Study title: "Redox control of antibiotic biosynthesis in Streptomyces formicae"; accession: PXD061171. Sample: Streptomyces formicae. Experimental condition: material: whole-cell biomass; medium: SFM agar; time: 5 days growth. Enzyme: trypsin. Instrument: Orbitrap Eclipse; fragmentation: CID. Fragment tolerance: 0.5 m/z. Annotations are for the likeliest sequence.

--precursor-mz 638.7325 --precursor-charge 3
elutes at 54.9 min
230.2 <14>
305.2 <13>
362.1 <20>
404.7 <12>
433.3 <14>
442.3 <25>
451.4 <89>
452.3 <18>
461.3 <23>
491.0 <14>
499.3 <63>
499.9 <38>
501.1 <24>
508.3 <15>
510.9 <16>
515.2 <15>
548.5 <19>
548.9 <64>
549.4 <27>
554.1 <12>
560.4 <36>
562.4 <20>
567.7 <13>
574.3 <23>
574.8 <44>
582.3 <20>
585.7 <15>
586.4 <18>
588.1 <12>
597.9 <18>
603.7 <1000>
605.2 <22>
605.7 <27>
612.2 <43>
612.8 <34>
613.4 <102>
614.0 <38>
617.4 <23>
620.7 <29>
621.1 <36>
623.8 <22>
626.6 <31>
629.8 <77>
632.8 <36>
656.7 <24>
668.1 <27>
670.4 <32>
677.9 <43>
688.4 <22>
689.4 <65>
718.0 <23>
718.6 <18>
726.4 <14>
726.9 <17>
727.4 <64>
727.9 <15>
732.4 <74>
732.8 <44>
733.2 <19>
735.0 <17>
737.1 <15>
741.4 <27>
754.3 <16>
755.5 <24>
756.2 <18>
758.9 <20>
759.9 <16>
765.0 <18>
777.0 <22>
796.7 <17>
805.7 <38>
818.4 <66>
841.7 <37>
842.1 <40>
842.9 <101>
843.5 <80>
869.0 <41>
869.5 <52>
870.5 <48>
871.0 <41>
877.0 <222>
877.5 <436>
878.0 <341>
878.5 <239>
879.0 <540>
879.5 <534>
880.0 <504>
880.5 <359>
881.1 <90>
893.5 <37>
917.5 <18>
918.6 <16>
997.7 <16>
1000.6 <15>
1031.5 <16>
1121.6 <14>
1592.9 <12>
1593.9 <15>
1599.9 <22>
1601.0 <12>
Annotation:
y1 +K(tmtpro)	451.4
y2++ +K(tmtpro)	442.3
y4++ +VN	548.9
y5++ +E	613.4
y6++ +E	677.9
y7++ +V	727.4
y8++ +V	777.0
b1 +(tmtpro)-G	362.1
b2 +V	461.3
b3 +V	560.4
b4 +E	689.4
b5 +E	818.4
b8++ +VNK(tmtpro)	732.4
y1 iso1	452.3
Sequence: (tmtpro)-GVVEEVNK(tmtpro)K(tmtpro)
Match confidence: 0.90
Modified residues: a TMTpro tag on the N-terminus, a TMTpro tag on K8 and a TMTpro tag on K9 | Theoretical neutral mass: 1913.1767 Da | Precursor error: -0.6 ppm | Share of listed intensity explained: 10% | Backbone bonds with an ion: 7 of 8 | Measured neutral mass: 1913.176 Da | Residues whose order the peaks leave open: V6-N7